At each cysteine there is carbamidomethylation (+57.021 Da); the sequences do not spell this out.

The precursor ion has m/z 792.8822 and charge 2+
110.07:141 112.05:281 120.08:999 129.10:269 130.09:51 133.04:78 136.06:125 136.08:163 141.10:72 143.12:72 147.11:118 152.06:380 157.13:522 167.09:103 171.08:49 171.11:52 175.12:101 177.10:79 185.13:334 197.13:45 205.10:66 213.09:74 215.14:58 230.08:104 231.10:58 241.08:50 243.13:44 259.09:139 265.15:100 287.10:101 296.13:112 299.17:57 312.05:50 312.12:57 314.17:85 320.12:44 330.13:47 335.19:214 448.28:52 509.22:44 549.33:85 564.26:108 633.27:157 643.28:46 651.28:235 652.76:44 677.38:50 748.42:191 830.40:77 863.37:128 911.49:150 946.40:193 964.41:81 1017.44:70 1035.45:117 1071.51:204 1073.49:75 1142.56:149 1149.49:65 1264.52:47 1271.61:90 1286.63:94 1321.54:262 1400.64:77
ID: LAQ[Deamidated]ENGWGVMVSHR (0.40)
Observed mass: 1583.750 Da
Fragment ions: imm H (110.07) | a(2) (157.13) | y(1) (175.12) | b(2) (185.13) | b(3) (314.17) | y(10) (1142.56) | y(12) (1400.64)

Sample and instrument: The origin of the sample is Mus musculus. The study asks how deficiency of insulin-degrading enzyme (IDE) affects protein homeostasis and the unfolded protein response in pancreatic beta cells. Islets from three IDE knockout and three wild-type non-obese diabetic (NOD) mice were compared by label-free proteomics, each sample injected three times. Sample details: strain: NOD; material: pancreatic islets. Cleavage enzyme: trypsin. Tandem mass spectra were obtained on timsTOF. Processing: isotope clusters collapsed and converted to charge 1; other peaks left as measured.